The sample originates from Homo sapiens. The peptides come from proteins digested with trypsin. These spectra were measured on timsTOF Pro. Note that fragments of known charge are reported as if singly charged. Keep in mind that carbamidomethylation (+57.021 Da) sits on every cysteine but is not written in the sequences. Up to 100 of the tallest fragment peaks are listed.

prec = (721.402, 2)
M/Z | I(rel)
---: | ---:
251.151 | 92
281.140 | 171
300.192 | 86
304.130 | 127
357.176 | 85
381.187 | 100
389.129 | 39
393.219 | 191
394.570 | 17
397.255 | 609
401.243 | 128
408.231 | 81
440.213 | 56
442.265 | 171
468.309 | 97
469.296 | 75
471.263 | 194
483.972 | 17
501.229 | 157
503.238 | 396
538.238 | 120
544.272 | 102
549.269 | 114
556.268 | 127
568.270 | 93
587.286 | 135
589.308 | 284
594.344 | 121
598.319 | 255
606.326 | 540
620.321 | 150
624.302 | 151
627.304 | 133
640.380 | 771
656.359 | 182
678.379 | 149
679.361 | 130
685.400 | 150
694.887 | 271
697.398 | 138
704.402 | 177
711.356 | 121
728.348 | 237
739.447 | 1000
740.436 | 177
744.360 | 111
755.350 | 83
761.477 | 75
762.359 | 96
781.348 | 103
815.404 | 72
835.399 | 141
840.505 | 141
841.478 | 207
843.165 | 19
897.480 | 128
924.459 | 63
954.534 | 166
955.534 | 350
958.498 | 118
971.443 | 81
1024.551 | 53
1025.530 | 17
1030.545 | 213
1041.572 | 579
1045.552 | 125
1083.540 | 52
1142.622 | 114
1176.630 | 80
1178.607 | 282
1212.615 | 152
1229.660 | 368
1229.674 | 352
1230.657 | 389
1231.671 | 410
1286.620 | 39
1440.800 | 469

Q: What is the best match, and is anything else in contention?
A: LVSTSNTVTAAHIK
Reliability: 0.99

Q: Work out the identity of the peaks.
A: 397.255: y3+, 640.380: y6+, 739.447: y7+, 840.505: y8+, 954.534: y9+, 1041.572: y10+, 1142.622: y11+, 1229.660: y12+, 300.192: b3+, 401.243: b4+, 1045.552: b11+, 1024.551: y10-NH3+, 1212.615: y12-NH3+, 606.326: y12-H2O++, 656.359: y13-NH3++, 381.187: internal TAAH, 1230.657: y12+ M+1, 1231.671: y12+ M+2